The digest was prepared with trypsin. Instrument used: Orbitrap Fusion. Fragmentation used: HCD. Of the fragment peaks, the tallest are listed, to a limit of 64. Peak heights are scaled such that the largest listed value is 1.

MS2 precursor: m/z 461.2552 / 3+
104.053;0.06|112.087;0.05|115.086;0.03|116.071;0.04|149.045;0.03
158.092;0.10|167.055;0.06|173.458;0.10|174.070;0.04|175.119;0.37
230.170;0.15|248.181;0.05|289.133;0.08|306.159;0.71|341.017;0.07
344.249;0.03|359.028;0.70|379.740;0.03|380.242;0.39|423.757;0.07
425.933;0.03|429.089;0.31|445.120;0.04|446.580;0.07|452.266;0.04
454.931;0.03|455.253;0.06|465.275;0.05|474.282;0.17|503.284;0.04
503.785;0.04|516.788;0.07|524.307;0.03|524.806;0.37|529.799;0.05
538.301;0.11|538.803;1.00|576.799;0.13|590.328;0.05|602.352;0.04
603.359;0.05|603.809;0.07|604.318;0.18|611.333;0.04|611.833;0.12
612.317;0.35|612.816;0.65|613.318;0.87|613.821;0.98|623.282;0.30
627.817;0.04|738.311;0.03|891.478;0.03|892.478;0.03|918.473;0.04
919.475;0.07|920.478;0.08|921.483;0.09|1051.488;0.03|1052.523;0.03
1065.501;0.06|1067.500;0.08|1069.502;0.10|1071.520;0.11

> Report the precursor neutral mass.
1380.744 Da, where the mass equals 3 times (m/z − 1.00728).

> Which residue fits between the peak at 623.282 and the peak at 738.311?
It works out to 115.029, which fits aspartate (D) (residue mass 115.027).

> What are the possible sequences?
  (+229.16)-GK(+229.16)DSTEMR 0.99

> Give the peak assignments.
538.80: b6 2+, 306.16: y2, 380.24: b3 2+, 175.12: y1, 623.28: y5, 604.32: b7 2+, 474.28: b5 2+, 230.17: cleaved tag, 158.09: y1-NH3, 289.13: y2-NH3, 423.76: b4 2+, 104.05: imm M, 455.25: precursor-H2O 3+, 529.80: b6-H2O 2+, 465.28: b5-H2O 2+, 112.09: imm R-NH3, 738.31: y6

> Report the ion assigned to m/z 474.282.
You are looking at b5 2+ at m/z 474.282, which corresponds to the first 5 residues (GKDST), charge 2+.